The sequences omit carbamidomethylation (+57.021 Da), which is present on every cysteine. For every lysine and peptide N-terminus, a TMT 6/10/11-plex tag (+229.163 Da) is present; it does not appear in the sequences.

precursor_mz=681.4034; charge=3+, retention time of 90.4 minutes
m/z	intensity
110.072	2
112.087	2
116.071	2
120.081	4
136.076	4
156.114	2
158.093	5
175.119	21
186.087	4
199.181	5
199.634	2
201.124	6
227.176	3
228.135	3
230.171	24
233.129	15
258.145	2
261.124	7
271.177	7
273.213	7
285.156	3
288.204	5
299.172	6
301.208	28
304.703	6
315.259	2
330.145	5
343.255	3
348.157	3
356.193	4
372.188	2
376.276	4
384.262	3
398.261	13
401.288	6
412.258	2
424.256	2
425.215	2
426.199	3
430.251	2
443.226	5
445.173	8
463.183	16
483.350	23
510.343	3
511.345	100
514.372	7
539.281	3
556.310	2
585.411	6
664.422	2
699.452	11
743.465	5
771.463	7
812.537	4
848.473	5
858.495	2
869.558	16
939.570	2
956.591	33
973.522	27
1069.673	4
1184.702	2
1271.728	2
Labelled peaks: 175.119 is y1, 288.204 is y2, 401.288 is y3, 514.372 is y4, 585.411 is y5, 699.452 is y6, 812.537 is y7, 869.558 is y8, 956.591 is y9, 1069.673 is y10, 1184.702 is y11, 1271.728 is y12, 301.208 is b1, 398.261 is b2, 511.345 is b3, 771.463 is b5, 858.495 is b6, 973.522 is b7, 158.093 is y1-NH3, 271.177 is y2-NH3, 384.262 is y3-NH3, 939.570 is y9-NH3, 273.213 is a1, 483.350 is a3, 743.465 is a5, 186.087 is int. NA, 199.181 is int. LL-CO, 201.124 is int. IS, 227.176 is int. LL, 228.135 is int. LN, 233.129 is int. PY-CO, 258.145 is int. ISG, 261.124 is int. PY, 285.156 is int. GLN, 299.172 is int. LNA, 330.145 is int. PYS-H2O, 348.157 is int. PYS, 356.193 is int. GLNA, 372.188 is int. SGLN, 412.258 is int. LNAL, 463.183 is int. PYSD, 112.087 is Imm-R-NH3, 136.076 is Imm-Y, 230.171 is whole tag
Likeliest peptide: APLPYSDISGLNALLLR - secure
Modifications: only the fixed ones
Chemical formula: C91[13C]4H157N22[15N]O26
Monoisotopic mass: 2041.1775 Da
Matched intensity: 88%
Observed mass: 2041.188 Da

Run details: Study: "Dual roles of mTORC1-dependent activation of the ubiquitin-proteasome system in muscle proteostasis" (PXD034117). The sample comes from Mus musculus. The sample: material: skeletal muscle. Proteins were digested with trypsin. What were the spectra measured on? Q Exactive HF.